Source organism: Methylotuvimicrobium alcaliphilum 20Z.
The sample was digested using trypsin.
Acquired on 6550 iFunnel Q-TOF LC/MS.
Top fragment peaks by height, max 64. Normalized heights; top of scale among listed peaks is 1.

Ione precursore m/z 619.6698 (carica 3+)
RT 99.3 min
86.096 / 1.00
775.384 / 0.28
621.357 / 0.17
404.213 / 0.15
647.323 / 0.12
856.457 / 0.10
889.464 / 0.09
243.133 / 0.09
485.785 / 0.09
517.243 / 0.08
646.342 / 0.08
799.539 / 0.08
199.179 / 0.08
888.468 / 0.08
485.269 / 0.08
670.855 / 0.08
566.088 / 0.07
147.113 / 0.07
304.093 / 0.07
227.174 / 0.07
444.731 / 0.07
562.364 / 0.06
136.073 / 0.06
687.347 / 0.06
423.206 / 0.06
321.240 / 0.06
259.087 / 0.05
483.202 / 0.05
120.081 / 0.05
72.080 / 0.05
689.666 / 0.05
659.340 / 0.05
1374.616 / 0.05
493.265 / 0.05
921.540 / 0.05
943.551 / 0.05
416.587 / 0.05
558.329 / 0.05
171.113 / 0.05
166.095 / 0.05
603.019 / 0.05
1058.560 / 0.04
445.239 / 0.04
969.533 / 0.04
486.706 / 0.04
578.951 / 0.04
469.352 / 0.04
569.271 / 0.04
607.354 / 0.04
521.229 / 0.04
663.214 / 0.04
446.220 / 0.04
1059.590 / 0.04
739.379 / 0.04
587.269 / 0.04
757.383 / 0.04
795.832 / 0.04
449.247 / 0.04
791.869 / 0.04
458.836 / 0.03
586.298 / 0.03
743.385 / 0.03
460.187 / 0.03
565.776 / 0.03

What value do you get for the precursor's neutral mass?
The neutral mass is 1855.988 Da, from (m/z − 1.00728) × 3.

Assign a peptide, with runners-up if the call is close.
ILGMGDVLGLIEEIEQK, probability 99%

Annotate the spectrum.
72.080 imm(V); 86.096 imm(L/I); 147.113 y1; 171.113 int. LG; 199.179 a2; 227.174 b2; 243.133 int. IE; 304.093 int. MGD; 404.213 y3; 444.731 y7++; 569.271 b6-H2O; 646.342 y5; 757.383 y6-H2O; 775.384 y6; 856.457 b9; 888.468 y7; 969.533 b10; 1058.560 y9

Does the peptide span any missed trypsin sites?
No missed cleavages.

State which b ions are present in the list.
b2, b9 and b10.

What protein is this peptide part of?
Signal recognition particle protein (ffh, G4T224), residues 294 to 310.

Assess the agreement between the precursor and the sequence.
The error is -4.8 ppm relative to the theoretical m/z of 619.6728.